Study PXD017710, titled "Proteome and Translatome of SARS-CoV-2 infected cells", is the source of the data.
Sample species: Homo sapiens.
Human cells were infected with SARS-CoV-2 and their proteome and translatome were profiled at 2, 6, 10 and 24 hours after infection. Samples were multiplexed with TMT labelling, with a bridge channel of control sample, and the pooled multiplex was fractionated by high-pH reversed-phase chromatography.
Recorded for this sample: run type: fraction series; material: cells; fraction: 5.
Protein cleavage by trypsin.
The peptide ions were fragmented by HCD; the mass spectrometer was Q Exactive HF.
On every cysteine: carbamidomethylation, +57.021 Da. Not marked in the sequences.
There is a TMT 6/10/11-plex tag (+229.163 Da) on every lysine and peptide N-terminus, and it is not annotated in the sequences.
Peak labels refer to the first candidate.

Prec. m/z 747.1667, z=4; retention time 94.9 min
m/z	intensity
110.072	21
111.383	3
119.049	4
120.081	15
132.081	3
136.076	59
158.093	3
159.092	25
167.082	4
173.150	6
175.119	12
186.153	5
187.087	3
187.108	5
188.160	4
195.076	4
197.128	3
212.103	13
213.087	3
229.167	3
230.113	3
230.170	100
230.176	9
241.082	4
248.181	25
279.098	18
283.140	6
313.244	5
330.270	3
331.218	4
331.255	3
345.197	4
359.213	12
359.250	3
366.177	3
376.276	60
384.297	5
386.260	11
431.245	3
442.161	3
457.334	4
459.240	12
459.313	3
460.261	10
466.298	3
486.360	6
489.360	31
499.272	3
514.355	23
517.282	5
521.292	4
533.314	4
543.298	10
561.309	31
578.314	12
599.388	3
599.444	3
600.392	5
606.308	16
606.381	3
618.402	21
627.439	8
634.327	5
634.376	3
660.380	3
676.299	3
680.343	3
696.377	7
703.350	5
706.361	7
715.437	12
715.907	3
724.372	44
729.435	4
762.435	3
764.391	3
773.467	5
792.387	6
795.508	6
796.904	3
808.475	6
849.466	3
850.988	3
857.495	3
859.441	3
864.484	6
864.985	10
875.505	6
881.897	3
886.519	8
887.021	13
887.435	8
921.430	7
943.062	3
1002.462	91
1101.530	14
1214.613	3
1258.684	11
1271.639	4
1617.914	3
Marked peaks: 376.276 y1; 489.360 y2; 618.402 y3; 875.505 y5; 1258.684 y9; 808.475 y10++; 886.519 y12++; 943.062 y13++; 359.213 b1; 460.261 b2; 561.309 b3; 724.372 b4; 887.435 b5; 1002.462 b6; 1101.530 b7; 1214.613 b8; 1271.639 b9; 864.484 b11++; 359.250 y1-NH3; 600.392 y3-H2O; 729.435 y4-H2O; 857.495 y5-H2O; 543.298 b3-H2O; 706.361 b4-H2O; 331.218 a1; 533.314 a3; 696.377 a4; 859.441 a5; 212.103 PN internal; 230.113 TQ internal; 279.098 YD internal; 283.140 PNA internal; 442.161 YYD internal; 457.334 VK internal; 514.355 GVK internal; 627.439 LGVK internal; 136.076 imm Y; 230.170 intact tag; 864.985 b11++ isotope; 887.021 y12++ isotope
Suggested sequence: ETTYYDVLGVKPNATQEELK (99%)
Modifications: only the fixed ones; Chemical formula: C126[13C]12H220N27[15N]3O42; Calculated mass: 2984.6315 Da; Precursor error: +2.1 ppm; Backbone bonds with an ion: 15 of 19; Observed mass: 2984.638 Da; Residues whose order the peaks leave open: P12-T15, Q16-E17